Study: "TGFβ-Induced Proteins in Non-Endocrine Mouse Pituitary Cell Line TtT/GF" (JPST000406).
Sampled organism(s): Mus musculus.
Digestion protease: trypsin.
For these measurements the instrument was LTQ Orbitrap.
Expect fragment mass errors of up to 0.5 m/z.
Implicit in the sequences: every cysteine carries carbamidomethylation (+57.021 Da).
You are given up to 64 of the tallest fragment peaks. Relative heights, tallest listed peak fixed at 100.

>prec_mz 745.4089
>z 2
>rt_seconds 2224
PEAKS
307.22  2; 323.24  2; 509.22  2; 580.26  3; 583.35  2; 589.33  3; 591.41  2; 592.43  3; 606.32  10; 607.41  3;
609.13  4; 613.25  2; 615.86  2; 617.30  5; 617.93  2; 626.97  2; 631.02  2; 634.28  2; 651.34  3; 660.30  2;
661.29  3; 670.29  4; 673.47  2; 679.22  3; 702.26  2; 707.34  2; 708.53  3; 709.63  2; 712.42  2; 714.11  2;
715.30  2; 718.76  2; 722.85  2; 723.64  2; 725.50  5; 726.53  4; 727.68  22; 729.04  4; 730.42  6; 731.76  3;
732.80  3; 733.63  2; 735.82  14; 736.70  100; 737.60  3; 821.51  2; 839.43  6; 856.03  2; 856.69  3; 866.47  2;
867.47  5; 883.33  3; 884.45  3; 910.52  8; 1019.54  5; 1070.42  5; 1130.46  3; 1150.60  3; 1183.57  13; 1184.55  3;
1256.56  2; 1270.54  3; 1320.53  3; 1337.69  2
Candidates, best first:
1. QTIQYIHPADAVK[+6.0201], probability 99%
PTMs: a heavy SILAC label on K13 | Molecular formula: C61[13C]6H106N18O20 | Intensity explained: 50% | Bonds covered: 6 of 12 | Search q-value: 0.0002 | Protein: RNA cytidine acetyltransferase (Nat10, Q8K224) | Species: Mus musculus | Precursor neutral mass: 1488.803 Da | Order taken from the database: Q1-T2, I3-Q4, Y5-H7, A9-D10, A11-V12
Annotation: y3 323.24, y5 509.22, y6-NH3 589.33, y6 or a5 606.32, b5-NH3 617.30, y11++ 631.02, y7-H2O 725.50, b6-NH3 730.42, parent-H2O++ 736.70, y8-NH3 839.43, b7-H2O 866.47, b7-NH3 867.47, b7 884.45, y9 1019.54, b10-NH3 1150.60, b12-NH3 1320.53, b12 1337.69